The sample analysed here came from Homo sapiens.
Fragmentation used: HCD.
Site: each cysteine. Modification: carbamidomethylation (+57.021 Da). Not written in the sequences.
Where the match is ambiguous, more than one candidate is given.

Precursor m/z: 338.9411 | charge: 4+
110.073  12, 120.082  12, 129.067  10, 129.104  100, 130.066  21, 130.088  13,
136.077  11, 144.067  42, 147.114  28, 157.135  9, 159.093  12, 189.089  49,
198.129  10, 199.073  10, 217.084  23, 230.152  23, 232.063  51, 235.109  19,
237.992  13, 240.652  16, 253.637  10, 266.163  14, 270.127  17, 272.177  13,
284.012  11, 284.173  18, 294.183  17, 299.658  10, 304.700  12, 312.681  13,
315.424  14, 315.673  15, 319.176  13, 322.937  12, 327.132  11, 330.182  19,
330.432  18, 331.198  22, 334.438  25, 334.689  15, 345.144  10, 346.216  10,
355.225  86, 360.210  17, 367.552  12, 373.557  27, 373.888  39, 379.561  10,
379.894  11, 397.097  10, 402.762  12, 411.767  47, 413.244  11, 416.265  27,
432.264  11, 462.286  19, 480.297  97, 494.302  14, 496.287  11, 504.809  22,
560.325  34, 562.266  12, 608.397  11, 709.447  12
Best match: DTQWITKPVHK, very high
Calculated monoisotopic mass: 1351.7248 Da | Error: +7.7 ppm | Intensity explained: 57% | Cleavages seen: 9 of 10 | Source protein: Large ribosomal subunit protein eL15 (RPL15, P61313) | Location: 147-157 | Observed mass: 1351.735 Da | Residues the ladder does not order: P8-V9
Matched peaks: immonium H (110.073) | y1-H2O (129.104) | y1-NH3 (130.088) | y1 (147.114) | immonium W (159.093) | a2 (189.089) | b2-H2O (199.073) | b2 (217.084) | int. TK (230.152) | y4++ (240.652) | y2-H2O (266.163) | y2 (284.173) | y5++ (304.700) | b3-H2O (327.132) | prec-H2O++++ (334.438) | prec-H2O++++ iso1 (334.689) | b3 (345.144) | y6-H2O++ (346.216) | y6++ (355.225) | y9+++ (379.561) | y9+++ iso1 (379.894) | y7-H2O++ (402.762) | y7++ (411.767) | y10+++ (413.244) | y4-H2O (462.286) | y4 (480.297) | y8++ (504.809) | y9-NH3++ (560.325) | y5 (608.397) | y6 (709.447)